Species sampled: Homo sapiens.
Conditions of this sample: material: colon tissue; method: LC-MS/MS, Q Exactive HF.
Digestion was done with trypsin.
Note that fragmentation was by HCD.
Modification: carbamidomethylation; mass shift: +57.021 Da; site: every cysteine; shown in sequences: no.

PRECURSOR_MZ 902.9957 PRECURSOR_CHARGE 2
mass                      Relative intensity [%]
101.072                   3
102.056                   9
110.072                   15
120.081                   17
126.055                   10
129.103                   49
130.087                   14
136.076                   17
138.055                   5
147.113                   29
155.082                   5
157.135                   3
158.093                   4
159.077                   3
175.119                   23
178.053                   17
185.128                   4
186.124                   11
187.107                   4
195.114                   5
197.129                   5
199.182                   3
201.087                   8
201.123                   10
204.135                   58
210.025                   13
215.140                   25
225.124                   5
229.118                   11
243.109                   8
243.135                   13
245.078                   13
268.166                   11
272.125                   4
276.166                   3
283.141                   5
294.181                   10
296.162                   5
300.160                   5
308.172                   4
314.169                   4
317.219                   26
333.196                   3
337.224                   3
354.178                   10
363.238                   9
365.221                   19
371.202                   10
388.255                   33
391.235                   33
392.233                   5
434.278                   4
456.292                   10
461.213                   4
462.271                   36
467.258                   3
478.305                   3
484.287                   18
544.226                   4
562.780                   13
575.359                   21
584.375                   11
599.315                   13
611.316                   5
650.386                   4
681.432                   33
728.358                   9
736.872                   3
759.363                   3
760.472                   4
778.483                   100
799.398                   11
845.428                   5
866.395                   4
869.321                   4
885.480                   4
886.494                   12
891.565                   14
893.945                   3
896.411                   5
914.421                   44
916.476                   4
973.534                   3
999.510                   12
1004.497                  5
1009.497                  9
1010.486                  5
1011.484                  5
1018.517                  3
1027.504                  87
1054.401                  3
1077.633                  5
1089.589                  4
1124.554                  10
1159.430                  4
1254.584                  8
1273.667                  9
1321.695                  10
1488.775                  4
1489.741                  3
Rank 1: KGNAIDEADIPPPVAIGK (prob. 0.99)
PTMs: none | Formula: C80H133N21O26 | Theoretical neutral mass: 1803.9731 Da | Precursor error: +2.1 ppm | Bond coverage: 14 of 17 | Taxon: Homo sapiens | Neutral mass: 1803.977 Da
What each peak is:
- immonium E, 102.056
- y(1)-H2O, 129.103
- y(1)-NH3, 130.087
- y(1), 147.113
- int(AI-CO), 157.135
- int(AI), 185.128
- b(2), 186.124
- y(2)-NH3, 187.107
- int(PP), 195.114
- int(PV), 197.129
- int(EA), 201.087
- int(ID-CO), 201.123
- y(2), 204.135
- int(ID), 229.118
- int(GNA), 243.109
- int(DE), 245.078
- int(PVA), 268.166
- b(3)-NH3, 283.141
- int(PPV), 294.181
- y(3), 317.219
- b(4)-NH3, 354.178
- int(PPVA), 365.221
- b(4), 371.202
- y(4), 388.255
- int(PPPV), 391.235
- a(5), 456.292
- int(PPPVA), 462.271
- b(5)-NH3, 467.258
- int(PPVAI), 478.305
- b(5), 484.287
- b(11)^2, 562.780
- int(PPPVAI), 575.359
- y(6), 584.375
- b(6), 599.315
- b(12)^2, 611.316
- y(7), 681.432
- b(7), 728.358
- y(8), 778.483
- b(8), 799.398
- y(9), 891.565
- b(9)-H2O, 896.411
- b(9), 914.421
- a(10), 999.510
- b(10)-H2O, 1009.497
- b(10)-NH3, 1010.486
- b(10)-NH3 isotope, 1011.484
- b(10), 1027.504
- y(11), 1077.633
- b(11), 1124.554
- y(13), 1321.695
- b(15), 1488.775